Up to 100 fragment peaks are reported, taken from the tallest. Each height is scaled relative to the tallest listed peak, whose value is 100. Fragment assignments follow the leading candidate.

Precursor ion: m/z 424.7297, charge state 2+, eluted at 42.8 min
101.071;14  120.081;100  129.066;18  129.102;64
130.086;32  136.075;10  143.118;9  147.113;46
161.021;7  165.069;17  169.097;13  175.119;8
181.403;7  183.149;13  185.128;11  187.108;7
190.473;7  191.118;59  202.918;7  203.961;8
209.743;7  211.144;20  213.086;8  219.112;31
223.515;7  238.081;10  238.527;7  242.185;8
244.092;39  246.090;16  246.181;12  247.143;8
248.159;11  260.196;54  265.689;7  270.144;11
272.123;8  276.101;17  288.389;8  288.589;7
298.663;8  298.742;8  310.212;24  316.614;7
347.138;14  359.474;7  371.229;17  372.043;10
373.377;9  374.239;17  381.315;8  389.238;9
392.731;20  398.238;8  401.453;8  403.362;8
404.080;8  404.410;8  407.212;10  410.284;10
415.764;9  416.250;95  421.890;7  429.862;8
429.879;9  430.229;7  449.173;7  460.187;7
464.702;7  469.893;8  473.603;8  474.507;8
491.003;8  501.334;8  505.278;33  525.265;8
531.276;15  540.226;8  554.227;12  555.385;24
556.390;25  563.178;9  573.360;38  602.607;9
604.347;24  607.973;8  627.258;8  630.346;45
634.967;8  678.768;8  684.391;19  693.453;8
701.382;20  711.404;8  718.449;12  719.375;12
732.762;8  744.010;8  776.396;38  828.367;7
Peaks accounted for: immonium F 120.08, y1-18 129.10, y1-17 130.09, y1 147.11, a2 191.12, b2 219.11, y2 248.16, internal PAT 270.14, y4-18 398.24, y4 416.25, y5 531.28, y6 630.35, y7 701.38
Assignment: FAVDPATK (confidence 99%)
PTMs: none; Monoisotopic mass: 847.4440 Da; Precursor error: +1.0 ppm; Matched intensity: 34%; Bonds covered: 6 of 7; From protein: Uncharacterized protein (CHLRE_07g319300v5, A0A2K3DIY0); Position in protein: 450-457; Organism: Chlamydomonas reinhardtii; Order taken from the database: P5-A6

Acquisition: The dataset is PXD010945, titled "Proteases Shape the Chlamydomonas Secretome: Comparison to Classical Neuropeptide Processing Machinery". Sample species: Chlamydomonas reinhardtii. Sample details: material: soluble secretome of mating gametes; extract: SDS-PAGE gel slice, tryptic digest. Digestion was done with trypsin. The measurements were made on Orbitrap Fusion.